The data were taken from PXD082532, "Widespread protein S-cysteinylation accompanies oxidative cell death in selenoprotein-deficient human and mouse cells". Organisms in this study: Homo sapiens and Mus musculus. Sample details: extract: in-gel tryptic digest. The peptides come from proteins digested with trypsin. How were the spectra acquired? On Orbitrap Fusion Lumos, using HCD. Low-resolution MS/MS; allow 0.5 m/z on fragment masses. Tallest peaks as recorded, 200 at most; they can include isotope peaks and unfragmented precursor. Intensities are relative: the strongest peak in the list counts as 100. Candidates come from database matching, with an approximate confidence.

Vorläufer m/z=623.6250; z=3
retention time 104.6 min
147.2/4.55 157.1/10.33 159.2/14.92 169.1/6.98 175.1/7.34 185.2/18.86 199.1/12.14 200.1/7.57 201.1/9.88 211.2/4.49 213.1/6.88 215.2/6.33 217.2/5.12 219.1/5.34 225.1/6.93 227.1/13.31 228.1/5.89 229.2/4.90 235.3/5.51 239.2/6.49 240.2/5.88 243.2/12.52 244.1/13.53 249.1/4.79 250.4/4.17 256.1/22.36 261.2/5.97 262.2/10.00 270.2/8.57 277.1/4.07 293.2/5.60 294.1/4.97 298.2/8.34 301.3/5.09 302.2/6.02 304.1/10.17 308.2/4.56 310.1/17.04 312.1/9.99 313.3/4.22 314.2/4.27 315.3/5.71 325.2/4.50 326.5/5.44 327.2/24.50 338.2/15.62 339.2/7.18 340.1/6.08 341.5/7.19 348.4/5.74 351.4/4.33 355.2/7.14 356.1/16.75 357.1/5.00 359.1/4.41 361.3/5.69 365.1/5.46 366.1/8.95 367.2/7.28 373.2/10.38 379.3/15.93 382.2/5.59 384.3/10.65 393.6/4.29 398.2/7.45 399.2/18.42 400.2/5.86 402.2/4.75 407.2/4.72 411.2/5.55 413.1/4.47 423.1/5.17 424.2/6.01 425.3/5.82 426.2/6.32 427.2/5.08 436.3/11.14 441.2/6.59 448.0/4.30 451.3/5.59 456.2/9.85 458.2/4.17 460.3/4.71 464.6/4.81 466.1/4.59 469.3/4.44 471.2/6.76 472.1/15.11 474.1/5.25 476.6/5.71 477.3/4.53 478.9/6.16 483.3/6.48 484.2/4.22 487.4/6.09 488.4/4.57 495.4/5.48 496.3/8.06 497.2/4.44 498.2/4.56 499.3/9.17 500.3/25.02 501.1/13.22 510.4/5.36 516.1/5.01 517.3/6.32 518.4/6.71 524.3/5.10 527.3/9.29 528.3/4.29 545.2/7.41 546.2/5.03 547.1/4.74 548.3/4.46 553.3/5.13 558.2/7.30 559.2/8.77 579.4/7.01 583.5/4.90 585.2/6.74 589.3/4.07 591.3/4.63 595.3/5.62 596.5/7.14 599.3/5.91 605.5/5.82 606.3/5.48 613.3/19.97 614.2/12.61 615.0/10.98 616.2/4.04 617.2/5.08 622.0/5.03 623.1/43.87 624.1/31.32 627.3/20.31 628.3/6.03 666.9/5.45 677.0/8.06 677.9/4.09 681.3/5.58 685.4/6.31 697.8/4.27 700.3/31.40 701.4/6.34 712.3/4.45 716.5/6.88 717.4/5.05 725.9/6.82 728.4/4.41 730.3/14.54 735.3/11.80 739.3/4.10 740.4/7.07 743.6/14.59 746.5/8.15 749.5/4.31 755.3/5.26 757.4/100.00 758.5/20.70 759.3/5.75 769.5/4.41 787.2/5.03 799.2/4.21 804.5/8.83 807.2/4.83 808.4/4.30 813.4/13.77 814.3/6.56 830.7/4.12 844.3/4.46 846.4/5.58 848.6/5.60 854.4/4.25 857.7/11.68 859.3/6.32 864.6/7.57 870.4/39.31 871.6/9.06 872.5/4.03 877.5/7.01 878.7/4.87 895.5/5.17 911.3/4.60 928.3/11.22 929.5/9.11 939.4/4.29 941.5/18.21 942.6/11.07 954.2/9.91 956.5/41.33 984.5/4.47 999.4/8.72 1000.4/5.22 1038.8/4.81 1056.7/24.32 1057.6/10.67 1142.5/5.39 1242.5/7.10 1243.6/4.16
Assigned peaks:
157.1	y1-H2O
159.2	immonium W
175.1	y1
244.1	y2-H2O
262.2	y2
356.1	a2
366.1	b2-H2O
379.3	y7^2
384.3	b2
399.2	y3
400.2	y3 iso1
499.3	b3
500.3	y4
613.3	y5
627.3	b4
628.3	b4 iso1
700.3	y6
701.4	y6 iso1
743.6	y13^2
757.4	y7
758.5	y7 iso1
804.5	b13^2
813.4	b5
814.3	b5 iso1
857.7	y14^2
870.4	y8
871.6	y8 iso1
928.3	b6
941.5	y9
942.6	y9 iso1
999.4	b7
1000.4	b7 iso1
1056.7	y10
1057.6	y10 iso1
Rank 1: [Acetyl]-IC[Nethylmaleimide]DQWDALGSLTHSR
Confidence in the match: 80%
Next best: none of these 20%